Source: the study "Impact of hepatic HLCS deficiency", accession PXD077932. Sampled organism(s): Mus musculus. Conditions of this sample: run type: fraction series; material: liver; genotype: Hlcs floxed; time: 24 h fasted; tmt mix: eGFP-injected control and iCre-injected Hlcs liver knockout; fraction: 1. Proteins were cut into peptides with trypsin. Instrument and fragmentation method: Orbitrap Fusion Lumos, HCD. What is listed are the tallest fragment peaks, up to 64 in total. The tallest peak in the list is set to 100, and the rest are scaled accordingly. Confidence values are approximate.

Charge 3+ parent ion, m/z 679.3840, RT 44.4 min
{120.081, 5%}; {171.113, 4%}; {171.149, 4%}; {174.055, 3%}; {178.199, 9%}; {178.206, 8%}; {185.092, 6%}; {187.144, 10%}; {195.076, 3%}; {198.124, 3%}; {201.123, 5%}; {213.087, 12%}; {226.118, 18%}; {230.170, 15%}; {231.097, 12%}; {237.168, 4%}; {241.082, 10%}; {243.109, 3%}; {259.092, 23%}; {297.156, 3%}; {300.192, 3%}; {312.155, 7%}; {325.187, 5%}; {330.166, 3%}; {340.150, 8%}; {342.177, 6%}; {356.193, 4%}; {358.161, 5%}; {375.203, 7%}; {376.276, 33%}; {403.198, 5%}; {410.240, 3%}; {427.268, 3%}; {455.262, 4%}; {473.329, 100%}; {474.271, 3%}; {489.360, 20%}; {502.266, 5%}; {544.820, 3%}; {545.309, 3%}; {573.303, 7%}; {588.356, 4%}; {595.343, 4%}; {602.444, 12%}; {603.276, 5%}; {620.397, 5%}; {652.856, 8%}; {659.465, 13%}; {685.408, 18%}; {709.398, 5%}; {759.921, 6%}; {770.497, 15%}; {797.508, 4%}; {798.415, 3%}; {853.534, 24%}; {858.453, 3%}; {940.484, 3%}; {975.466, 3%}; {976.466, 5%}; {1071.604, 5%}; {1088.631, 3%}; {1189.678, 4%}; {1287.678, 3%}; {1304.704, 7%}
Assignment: VAGNIPTGFVAPQVPDPK[+229.1629] (prob. 0.90)
Modified residues: a TMT 6/10/11-plex tag on K18
Monoisotopic mass: 2035.1305 Da
Precursor error: -0.2 ppm
Labelled peaks: 473.329 (y2); 376.276 (y1); 685.408 (y4); 230.170 (whole tag); 312.155 (int(VPD)); 573.303 (int(PTGFVA)); 375.203 (int(GFVA)); 342.177 (b4); 325.187 (int(NIP)); 403.198 (int(PTGF)); 502.266 (int(PTGFV)); 120.081 (immonium F); 237.168 (y2^2+); 171.113 (b2); 588.356 (y3); 455.262 (b5); 356.193 (int(AGNI)); 427.268 (a5); 297.156 (int(APQ)); 243.109 (int(AGN))